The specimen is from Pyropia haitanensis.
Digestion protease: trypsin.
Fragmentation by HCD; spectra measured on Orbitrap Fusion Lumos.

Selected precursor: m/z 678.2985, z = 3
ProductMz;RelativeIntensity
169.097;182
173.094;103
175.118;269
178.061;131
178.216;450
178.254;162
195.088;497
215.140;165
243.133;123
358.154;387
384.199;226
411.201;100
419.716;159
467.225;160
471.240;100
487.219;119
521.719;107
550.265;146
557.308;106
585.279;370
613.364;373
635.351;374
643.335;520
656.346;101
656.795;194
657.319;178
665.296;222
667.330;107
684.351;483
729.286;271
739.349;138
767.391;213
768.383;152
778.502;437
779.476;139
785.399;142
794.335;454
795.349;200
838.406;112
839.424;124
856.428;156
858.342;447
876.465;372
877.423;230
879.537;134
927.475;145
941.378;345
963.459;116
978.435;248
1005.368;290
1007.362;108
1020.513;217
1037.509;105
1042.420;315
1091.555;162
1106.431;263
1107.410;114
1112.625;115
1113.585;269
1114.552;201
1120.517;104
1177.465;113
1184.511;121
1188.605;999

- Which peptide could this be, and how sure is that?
  GHYLNVTAATM(+15.99)EDM(+15.99)YER (confidence 0.99)

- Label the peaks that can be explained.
  b2	195.088
b6	684.351
y6-CH4SO	794.335
y6	858.342
b3	358.154
b5	585.279
y7-CH4SO	941.378
y8-CH4SO	1042.420
y7	1005.368
y5	729.286
y1	175.118
y8	1106.431
b7-H2O++	384.199
y5-CH4SO	665.296
b7-H2O	767.391
y3	467.225
b8-H2O++	419.716
b8	856.428
b7-NH3	768.383
y4-CH4SO	550.265
b9	927.475
b7	785.399
b8-NH3	839.424
y9	1177.465
b8-H2O	838.406
b6-NH3	667.330
b4	471.240

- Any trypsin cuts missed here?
  Missed sites: 0.

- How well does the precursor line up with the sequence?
  The calculated m/z comes out at 678.2962, for an error of +3.5 ppm.